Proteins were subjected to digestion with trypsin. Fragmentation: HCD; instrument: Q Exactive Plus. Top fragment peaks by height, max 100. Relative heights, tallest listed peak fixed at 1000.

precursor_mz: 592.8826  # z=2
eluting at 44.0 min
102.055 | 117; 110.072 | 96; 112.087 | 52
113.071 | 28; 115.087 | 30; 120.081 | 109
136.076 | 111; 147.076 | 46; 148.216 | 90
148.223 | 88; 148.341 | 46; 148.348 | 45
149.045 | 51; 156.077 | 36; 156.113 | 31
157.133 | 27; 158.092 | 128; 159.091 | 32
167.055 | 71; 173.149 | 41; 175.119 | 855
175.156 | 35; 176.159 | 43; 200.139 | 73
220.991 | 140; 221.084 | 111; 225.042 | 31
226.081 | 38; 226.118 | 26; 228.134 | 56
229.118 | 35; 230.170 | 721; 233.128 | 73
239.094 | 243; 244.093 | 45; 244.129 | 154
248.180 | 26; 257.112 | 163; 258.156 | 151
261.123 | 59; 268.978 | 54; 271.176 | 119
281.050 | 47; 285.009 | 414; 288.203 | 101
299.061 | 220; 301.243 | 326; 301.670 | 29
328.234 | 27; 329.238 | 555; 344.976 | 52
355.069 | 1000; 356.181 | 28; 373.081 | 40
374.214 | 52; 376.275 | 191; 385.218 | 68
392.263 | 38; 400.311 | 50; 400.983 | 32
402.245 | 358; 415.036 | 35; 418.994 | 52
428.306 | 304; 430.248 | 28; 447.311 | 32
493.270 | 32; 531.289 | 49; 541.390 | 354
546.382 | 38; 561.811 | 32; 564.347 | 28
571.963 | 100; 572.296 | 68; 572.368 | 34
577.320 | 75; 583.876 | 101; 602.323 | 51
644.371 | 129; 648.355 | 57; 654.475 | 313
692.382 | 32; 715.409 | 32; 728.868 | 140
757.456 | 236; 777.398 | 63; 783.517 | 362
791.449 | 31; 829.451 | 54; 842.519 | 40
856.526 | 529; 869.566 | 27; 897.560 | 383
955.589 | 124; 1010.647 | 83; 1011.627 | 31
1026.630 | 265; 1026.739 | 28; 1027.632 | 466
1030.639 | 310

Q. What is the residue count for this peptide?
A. It has 8 residues.

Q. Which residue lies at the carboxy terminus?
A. R, that is, arginine.

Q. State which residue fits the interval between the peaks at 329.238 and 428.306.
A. Subtraction gives 99.068, which matches the residue mass of valine (V) (99.068).

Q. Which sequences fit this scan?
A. {"(tmt)-VVLLENIR": "near certain"}

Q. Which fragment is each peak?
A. 175.12 (y1+) | 288.20 (y2+) | 402.25 (y3+) | 531.29 (y4+) | 644.37 (y5+) | 757.46 (y6+) | 856.53 (y7+) | 329.24 (b1+) | 428.31 (b2+) | 541.39 (b3+) | 654.48 (b4+) | 783.52 (b5+) | 897.56 (b6+) | 1010.65 (b7+) | 158.09 (y1-NH3+) | 271.18 (y2-NH3+) | 385.22 (y3-NH3+) | 301.24 (a1+) | 400.31 (a2+) | 869.57 (a6+) | 583.88 (prec-H2O++) | 200.14 (int NI-CO) | 226.08 (int EN-H2O) | 228.13 (int NI) | 244.09 (int EN) | 102.06 (Imm-E) | 112.09 (Imm-R-NH3) | 230.17 (cleaved tag)

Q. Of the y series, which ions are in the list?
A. y1, y2, y3, y4, y5, y6 and y7.

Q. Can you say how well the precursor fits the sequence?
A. The computed m/z is 592.8819; the error is therefore +1.3 ppm.